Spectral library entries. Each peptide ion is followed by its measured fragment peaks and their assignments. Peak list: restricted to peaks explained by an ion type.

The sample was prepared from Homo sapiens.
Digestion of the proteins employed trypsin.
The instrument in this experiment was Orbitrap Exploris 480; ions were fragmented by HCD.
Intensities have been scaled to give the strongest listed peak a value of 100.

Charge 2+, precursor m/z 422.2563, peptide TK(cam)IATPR
m/z 175.120, y 10, id y1
m/z 255.145, y 9, id y2-NH3
m/z 270.145, y 42, id b2-NH3
m/z 272.173, y 7, id y2
m/z 287.172, y 6, id b2
m/z 371.731, y 15, id y6^2
m/z 373.221, y 7, id y3
m/z 400.254, y 9, id b3
m/z 426.247, y 9, id y4-H2O
m/z 444.257, y 47, id y4
m/z 557.341, y 100, id y5
m/z 742.464, y 5, id y6
How sure: 85%
Next best: (cam)-TKIATPR (prob. 5%)

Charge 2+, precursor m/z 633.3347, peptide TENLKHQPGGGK
m/z 147.113, y 8, id y1
m/z 200.139, y 11, id int NL-CO
m/z 203.103, y 28, id a2
m/z 204.134, y 10, id y2
m/z 228.136, y 3, id int NL
m/z 231.097, y 41, id b2
m/z 242.188, y 3, id int LK
m/z 244.093, y 3, id int EN
m/z 261.156, y 15, id y3
m/z 266.125, y 13, id int HQ
m/z 269.124, y 5, id int PGGG
m/z 318.179, y 13, id y4
m/z 327.129, y 3, id b3-H2O
m/z 345.141, y 39, id b3
m/z 394.222, y 6, id int KHQ
m/z 404.724, y 3, id y8^2
m/z 415.230, y 100, id y5
m/z 430.229, y 6, id a4
m/z 458.226, y 8, id b4
m/z 509.774, y 8, id y10-NH3^2
m/z 518.288, y 30, id y10^2
m/z 526.263, y 24, id y6-NH3
m/z 543.291, y 10, id y6
m/z 569.291, y 9, id b5-NH3
m/z 573.806, y 3, id y11-H2O^2
m/z 574.303, y 3, id y11-NH3^2
m/z 582.812, y 6, id y11^2
m/z 586.317, y 3, id b5
m/z 624.328, y 15, id precursor-H2O^2
m/z 624.825, y 18, id precursor-NH3^2
m/z 680.346, y 44, id y7
m/z 705.368, y 30, id b6-H2O
m/z 723.378, y 4, id b6
m/z 808.441, y 31, id y8
m/z 833.429, y 3, id b7-H2O
m/z 834.415, y 5, id b7-NH3
m/z 851.436, y 33, id b7
m/z 921.523, y 10, id y9
m/z 1018.545, y 4, id y10-NH3
m/z 1035.569, y 12, id y10
m/z 1119.561, y 3, id b11
How sure: 99%